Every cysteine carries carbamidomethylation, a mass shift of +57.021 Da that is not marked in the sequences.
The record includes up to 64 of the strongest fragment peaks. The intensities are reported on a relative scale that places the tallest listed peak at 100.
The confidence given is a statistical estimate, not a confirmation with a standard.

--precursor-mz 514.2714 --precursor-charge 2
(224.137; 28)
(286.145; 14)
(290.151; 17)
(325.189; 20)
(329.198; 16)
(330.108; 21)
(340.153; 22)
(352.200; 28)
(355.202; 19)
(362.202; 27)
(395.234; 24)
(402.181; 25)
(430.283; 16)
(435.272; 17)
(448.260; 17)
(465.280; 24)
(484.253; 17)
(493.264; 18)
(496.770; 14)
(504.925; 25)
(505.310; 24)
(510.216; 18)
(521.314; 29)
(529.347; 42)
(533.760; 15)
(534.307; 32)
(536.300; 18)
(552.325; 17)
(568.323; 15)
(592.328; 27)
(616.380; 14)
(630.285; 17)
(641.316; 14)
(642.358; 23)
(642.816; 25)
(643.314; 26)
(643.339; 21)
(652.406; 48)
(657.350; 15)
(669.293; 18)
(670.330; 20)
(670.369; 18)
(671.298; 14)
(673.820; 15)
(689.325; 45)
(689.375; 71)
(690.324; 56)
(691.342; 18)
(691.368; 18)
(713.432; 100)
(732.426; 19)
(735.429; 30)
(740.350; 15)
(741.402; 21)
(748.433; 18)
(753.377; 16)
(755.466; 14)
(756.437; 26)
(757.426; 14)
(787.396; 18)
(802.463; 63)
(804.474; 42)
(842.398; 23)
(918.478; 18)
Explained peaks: 430.283 is y4, 529.347 is y5, 669.293 is b6, 689.375 is y6, 740.350 is b7, 802.463 is y7
Interpretation: QD[-18.0106]LCVAALR (prob. 40%) or none of these (prob. 60%)
Neutral mass: 1026.528 Da

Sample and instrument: The biological material was derived from Adineta vaga. Conditions of this sample: material: whole animal soluble protein extract. Peptides were produced with trypsin as the protease. The instrument was timsTOF Pro.